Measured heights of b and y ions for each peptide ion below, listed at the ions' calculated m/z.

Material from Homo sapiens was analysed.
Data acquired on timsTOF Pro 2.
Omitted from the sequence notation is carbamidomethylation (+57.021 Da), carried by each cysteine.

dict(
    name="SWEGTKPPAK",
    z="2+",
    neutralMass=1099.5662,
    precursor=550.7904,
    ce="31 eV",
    peak_mz=[274.12,315.20,403.16,412.26,540.35,561.23,641.40,698.42,827.46],
    rel=[39.2,64.8,35.1,100.0,64.8,35.1,35.1,45.9,79.7],
    ion=["b2","y3","b3","y4","y5","b5","y6","y7","y8"]
)

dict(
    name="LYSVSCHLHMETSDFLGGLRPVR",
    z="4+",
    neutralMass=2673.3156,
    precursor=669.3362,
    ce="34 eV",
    peak_mz=[277.15,364.19,371.24,507.81,659.37,723.89,754.47,789.41,857.94,960.46],
    rel=[34.3,51.0,32.3,100.0,12.7,48.0,19.6,50.0,23.5,9.8],
    ion=["b2","b3","y3","y9 2+","y12 2+","y13 2+","y7","y14 2+","y15 2+","b8"]
)

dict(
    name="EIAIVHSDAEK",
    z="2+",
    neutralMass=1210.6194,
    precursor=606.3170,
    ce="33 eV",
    peak_mz=[243.13,314.17,347.19,462.22,549.25,663.38,686.31,785.38,898.46,969.50],
    rel=[43.3,55.7,45.4,44.3,100.0,54.6,56.7,55.7,10.3,10.3],
    ion=["b2","b3","y3","y4","y5","b6","y6","y7","y8","y9"]
)

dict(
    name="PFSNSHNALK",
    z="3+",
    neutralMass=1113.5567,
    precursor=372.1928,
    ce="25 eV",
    peak_mz=[245.13,260.20,291.67,331.23,332.16,335.19,335.65,392.21,392.67,428.19,435.73,445.28,446.20,484.73,509.26,533.24,582.34,669.37,670.29,783.41,784.34,855.37,870.44],
    rel=[44.6,44.0,19.2,39.4,35.0,28.6,62.4,15.2,93.9,35.3,49.3,100.0,29.2,15.5,28.3,25.4,54.2,80.5,30.6,55.1,8.5,6.7,64.5],
    ion=["b2","y2","y5 2+","y3","b3","y6 2+","b6 2+","y7 2+","b7 2+","b8 2+","y8 2+","y4","b4","b9 2+","y9 2+","b5","y5","y6","b6","y7","b7","b8","y8"]
)

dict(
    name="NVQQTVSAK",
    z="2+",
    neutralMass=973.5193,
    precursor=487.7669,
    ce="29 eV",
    peak_mz=[214.12,218.15,305.18,404.25,470.24,505.30,571.28,633.36,761.42,828.42,860.48],
    rel=[27.8,22.2,52.3,27.8,28.4,34.7,6.8,36.4,100.0,14.8,31.8],
    ion=["b2","y2","y3","y4","b4","y5","b5","y6","y7","b8","y8"]
)

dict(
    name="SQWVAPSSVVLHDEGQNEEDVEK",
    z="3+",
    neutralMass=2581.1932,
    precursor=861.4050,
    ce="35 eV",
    peak_mz=[216.10,276.16,375.22,402.18,490.25,501.25,572.28,619.29,669.34,714.80,748.34,756.37,820.87,843.40,862.38,870.41,913.92,942.47,957.44,1005.97,1041.48,1041.54,1046.98,1047.46,1091.02,1184.06,1541.67],
    rel=[16.9,8.6,16.9,100.0,20.3,79.0,77.4,17.3,10.9,16.5,11.7,16.2,25.2,17.3,21.4,15.0,20.7,17.7,16.2,74.4,72.2,20.3,4.1,15.8,56.0,72.6,10.2],
    ion=["b2","y2","y3","b3","y4","b4","b5","y5","b6","y12 2+","y6","b7","y14 2+","b8","y7","y15 2+","y16 2+","b9","y17 2+","y18 2+","y19 2+","b10","b19 2+","y9","y20 2+","y21 2+","y13"]
)

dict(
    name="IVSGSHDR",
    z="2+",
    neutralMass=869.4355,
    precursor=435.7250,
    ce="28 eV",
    peak_mz=[427.20,514.24,571.26,658.29,757.36],
    rel=[19.7,15.2,18.0,100.0,15.6],
    ion=["y3","y4","y5","y6","y7"]
)

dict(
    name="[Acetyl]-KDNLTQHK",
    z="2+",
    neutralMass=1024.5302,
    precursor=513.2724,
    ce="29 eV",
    peak_mz=[284.17,286.14,400.18,412.23,513.27,513.28,614.31,626.36],
    rel=[100.0,9.9,14.2,17.0,19.4,29.2,22.5,11.9],
    ion=["y2","b2","b3","y3","b4","y4","b5","y5"]
)

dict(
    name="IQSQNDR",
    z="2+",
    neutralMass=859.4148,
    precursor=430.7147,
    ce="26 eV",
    peak_mz=[290.15,404.19,532.25,619.28,747.34],
    rel=[22.1,14.1,48.8,100.0,55.8],
    ion=["y2","y3","y4","y5","y6"]
)

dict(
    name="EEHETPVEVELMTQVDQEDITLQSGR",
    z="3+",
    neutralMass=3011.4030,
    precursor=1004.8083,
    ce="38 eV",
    peak_mz=[232.14,259.09,319.17,447.23,476.21,509.76,525.19,560.32,590.26,626.24,631.30,646.80,661.36,680.84,712.32,744.87,762.85,774.45,795.39,826.88,876.41,889.47,917.45,933.92,951.41,981.98,997.95,1018.52,1062.48,1119.99,1176.53,1179.52,1227.05,1261.60,1292.60,1360.67],
    rel=[31.9,33.6,87.6,100.0,41.6,41.6,10.6,23.0,25.7,49.6,43.4,24.8,47.8,43.4,32.7,37.2,54.9,12.4,58.4,41.6,50.4,41.6,77.9,34.5,27.4,9.7,51.3,31.9,38.9,17.7,38.1,18.6,11.5,17.7,32.7,19.5],
    ion=["y2","b2","y3","y4","b8 2+","y9 2+","b4","y5","b10 2+","b5","y11 2+","b11 2+","y6","y12 2+","b12 2+","y13 2+","b13 2+","y7","y14 2+","b14 2+","b15 2+","y8","y16 2+","b16 2+","b8","y17 2+","b17 2+","y9","b18 2+","b19 2+","b20 2+","b10","b21 2+","y11","b11","y12"]
)

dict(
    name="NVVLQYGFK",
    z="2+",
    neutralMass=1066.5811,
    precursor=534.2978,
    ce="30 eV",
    peak_mz=[294.18,313.19,351.20,514.27,554.33,642.32,755.41,854.48,953.55],
    rel=[25.9,39.9,39.9,18.2,18.2,41.3,100.0,49.7,10.5],
    ion=["y2","b3","y3","y4","b5","y5","y6","y7","y8"]
)

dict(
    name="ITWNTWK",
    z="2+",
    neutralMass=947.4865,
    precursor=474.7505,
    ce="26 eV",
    peak_mz=[215.14,333.19,434.24,548.28,734.36,835.41],
    rel=[55.2,31.2,49.6,48.0,100.0,74.4],
    ion=["b2","y2","y3","y4","y5","y6"]
)

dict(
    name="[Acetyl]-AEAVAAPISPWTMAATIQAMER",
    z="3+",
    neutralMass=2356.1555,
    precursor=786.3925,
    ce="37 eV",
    peak_mz=[243.10,314.13,413.20,484.24,506.24,555.28,611.80,634.30,652.33,747.38,753.37,796.88,848.43,901.95,919.47,990.50,1122.56],
    rel=[67.2,89.6,100.0,41.4,98.3,51.7,91.4,19.0,41.4,70.7,68.9,56.9,39.6,48.3,19.0,56.9,24.1],
    ion=["b2","b3","b4","b5","y4","b6","y11 2+","y5","b7","y6","y13 2+","y14 2+","y7","y16 2+","y8","y9","y21 2+"]
)